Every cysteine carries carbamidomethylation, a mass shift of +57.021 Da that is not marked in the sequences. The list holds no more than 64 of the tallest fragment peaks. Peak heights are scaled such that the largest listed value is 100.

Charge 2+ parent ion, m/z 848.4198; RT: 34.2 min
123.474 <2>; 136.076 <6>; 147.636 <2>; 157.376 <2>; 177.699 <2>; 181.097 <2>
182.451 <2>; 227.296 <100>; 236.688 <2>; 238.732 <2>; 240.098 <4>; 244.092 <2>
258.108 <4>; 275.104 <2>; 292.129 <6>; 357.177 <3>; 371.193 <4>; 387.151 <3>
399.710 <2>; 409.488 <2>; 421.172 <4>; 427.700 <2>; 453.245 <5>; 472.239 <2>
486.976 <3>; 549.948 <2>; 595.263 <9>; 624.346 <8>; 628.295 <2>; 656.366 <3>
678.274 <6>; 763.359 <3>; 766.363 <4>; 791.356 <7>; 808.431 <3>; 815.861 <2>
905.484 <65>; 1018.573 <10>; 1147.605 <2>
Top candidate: YQEQELPPSPPSAPR
Match probability: 99%
PTMs: none; Elemental formula: C75H114N20O25; Precursor error: -0.8 ppm; Matched intensity: 48%; Bonds covered: 7 of 14; Species: Homo sapiens; Residues the ladder does not order: Y1-Q2, P8-S9, P10-R15
Assigned peaks: imm Y = 136.076; int. QE-H2O = 240.098; int. QE = 258.108; b2-NH3 = 275.104; b2 = 292.129; int. QEL = 371.193; int. EQE = 387.151; b3 = 421.172; y9++ = 453.245; y6 = 624.346; b5 = 678.274; a6 = 763.359; b6 = 791.356; y8 = 808.431; y9 = 905.484; y10 = 1018.573; y11 = 1147.605

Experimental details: The sample was prepared from Homo sapiens. Proteins were digested with trypsin. Acquisition details: instrument Orbitrap Exploris 480, fragmentation HCD.